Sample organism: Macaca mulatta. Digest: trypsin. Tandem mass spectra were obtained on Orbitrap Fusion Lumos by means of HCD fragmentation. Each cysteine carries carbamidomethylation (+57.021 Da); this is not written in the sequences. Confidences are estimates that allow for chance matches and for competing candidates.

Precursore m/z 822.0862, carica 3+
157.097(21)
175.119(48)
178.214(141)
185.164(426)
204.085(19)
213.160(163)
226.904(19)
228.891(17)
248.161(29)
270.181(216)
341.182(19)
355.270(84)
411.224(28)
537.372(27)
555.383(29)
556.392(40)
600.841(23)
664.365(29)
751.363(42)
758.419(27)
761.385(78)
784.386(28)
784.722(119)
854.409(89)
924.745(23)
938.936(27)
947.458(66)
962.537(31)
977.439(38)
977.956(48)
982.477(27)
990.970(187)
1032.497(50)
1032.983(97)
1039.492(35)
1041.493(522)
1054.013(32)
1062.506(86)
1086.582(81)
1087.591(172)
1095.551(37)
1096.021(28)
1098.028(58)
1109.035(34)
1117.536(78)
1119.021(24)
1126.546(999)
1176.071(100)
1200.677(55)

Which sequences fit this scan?
1. LVGITSWGEGCARREQPGVYTK (very strong, 99%)

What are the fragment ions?
157.097	int VG
185.164	a2+
213.160	b2+
248.161	y2+
270.181	b3+
411.224	y3+
664.365	y6+
751.363	y20+++
761.385	y13++
784.386	y21+++
854.409	y15++
938.936	y16-NH3++
947.458	y16++
990.970	y17++
1032.497	y18-H2O++
1032.983	y18-NH3++
1041.493	y18++
1098.028	y19++
1109.035	b20++
1117.536	y20-H2O++
1126.546	y20++
1176.071	y21++